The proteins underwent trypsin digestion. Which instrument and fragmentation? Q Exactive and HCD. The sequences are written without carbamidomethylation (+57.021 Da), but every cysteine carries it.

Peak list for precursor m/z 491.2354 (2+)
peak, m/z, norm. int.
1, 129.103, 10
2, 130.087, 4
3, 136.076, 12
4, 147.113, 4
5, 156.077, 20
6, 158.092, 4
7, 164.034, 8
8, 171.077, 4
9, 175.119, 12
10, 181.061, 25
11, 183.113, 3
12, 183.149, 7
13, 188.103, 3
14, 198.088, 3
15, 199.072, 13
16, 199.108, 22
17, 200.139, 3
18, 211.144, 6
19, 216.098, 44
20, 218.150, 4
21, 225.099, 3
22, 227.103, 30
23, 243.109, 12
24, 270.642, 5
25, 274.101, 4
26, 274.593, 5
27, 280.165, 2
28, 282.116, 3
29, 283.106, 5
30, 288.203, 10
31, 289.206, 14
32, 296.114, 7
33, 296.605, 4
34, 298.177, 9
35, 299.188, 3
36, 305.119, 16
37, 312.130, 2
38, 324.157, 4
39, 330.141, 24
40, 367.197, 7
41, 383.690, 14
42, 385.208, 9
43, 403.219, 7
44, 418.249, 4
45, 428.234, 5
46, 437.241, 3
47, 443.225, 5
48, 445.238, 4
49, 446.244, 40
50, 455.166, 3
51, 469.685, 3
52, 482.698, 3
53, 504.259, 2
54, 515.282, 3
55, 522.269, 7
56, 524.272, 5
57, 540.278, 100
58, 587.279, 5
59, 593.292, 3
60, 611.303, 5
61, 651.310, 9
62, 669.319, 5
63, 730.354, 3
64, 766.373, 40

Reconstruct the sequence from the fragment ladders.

The uncharged mass of the precursor at m/z 491.2354 (2+) is 980.456 Da.

y ladder (C-terminus first), start = water + proton (19.018):
y1 156.077: +137.059 = H
y2 243.109: +87.032 = S
y3 330.141: +87.032 = S
y4 443.225: +113.084 = L/I
y5 540.278: +97.053 = P
y6 669.319: +129.041 = E
y7 766.373: +97.054 = P
Gap between the last y ion and the whole peptide (MH+): 215.09 = tentatively N + T, or Q + S, order unknown

Combined: {215.09}PEPLSSH. These steps give only the mass of each gap. L stands for leucine or isoleucine, which have the same mass.

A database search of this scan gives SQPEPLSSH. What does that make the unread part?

215.09: SQ, 215.091 by calculation
Its calculated mass is 980.456 Da, and the precursor gives 980.456.

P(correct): 99%
Peak assignments:
y1: 156.077
y2: 243.109
y3: 330.141
y4: 443.225
y5: 540.278
y5²⁺: 270.642
y6: 669.319
y7: 766.373
y7²⁺: 383.690
b2: 216.098
y2-H2O: 225.099
y3-H2O: 312.130
y5-H2O: 522.269
y6-H2O: 651.310
b2-H2O: 198.088
b2-NH3: 199.072
a2: 188.103
internal PL-CO: 183.149
internal PE-CO: 199.108
internal PL: 211.144
internal PE: 227.103
internal PLS-H2O: 280.165
internal PLS: 298.177
internal PEP: 324.157
internal PLSS: 385.208
internal PEPL: 437.241
internal PEPLS: 524.272
internal PEPLSS: 611.303